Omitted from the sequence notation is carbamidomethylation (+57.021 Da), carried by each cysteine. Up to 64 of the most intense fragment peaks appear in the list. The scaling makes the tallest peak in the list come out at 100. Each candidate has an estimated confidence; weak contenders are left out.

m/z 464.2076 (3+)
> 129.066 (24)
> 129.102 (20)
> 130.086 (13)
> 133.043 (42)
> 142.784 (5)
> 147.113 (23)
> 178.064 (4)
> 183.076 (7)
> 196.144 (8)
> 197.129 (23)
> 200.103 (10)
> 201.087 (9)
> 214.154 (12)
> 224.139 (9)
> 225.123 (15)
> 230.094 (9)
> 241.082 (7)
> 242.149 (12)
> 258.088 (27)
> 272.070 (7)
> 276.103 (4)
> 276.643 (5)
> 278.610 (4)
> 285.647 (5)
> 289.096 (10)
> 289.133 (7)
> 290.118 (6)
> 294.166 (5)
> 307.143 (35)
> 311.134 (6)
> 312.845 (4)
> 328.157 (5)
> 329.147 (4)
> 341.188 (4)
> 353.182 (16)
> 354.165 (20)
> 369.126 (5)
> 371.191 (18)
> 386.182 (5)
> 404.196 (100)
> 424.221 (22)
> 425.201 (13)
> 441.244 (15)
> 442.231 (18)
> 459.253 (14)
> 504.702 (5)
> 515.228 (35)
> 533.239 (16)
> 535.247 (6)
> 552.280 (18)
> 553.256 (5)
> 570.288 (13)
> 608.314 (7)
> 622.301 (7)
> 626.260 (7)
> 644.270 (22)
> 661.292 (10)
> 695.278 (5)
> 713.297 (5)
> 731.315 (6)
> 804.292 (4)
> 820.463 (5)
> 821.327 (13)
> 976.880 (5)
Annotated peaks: 147.113 [y1 +K], 307.143 [y2 +C], 404.196 [y3 +P], 533.239 [y4 +E], 661.292 [y5 +Q], 821.327 [y6 +C], 242.149 [b2 +QL], 371.191 [b3 +E], 442.231 [b4 +A], 570.288 [b5 +Q], 129.102 [y1-18], 130.086 [y1-17], 289.133 [y2-18], 290.118 [y2-17], 386.182 [y3-18], 515.228 [y4-18], 644.270 [y5-17], 224.139 [b2-18], 225.123 [b2-17], 353.182 [b3-18], 354.165 [b3-17], 424.221 [b4-18], 425.201 [b4-17], 552.280 [b5-18], 553.256 [b5-17], 713.297 [b6-17], 214.154 [a2], 183.076 [int EA-18], 200.103 [int AQ], 201.087 [int EA], 230.094 [int PC-28], 258.088 [int PC], 289.096 [int QC], 311.134 [int EAQ-18], 329.147 [int EAQ], 133.043 [immonium C(cam)]
Possible identities:
1. QLEAQCQEPCK (prob. 0.99)
Modified residues: only the fixed ones
Elemental formula: C55H91N17O21S2
Monoisotopic mass: 1389.6017 Da
Precursor mass error: -0.5 ppm
Matched intensity: 75%

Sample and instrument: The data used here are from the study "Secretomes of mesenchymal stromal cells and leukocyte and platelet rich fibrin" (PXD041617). Sample species: Homo sapiens. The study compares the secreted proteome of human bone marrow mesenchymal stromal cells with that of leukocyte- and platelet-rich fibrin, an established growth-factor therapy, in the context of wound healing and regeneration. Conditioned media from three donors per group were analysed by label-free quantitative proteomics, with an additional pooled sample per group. Sample details: material: L-PRF conditioned medium; extract: conditioned medium, 3 kDa ultrafiltration. Digestion enzyme: trypsin. Mass spectrometer LTQ Orbitrap Elite, fragmentation HCD.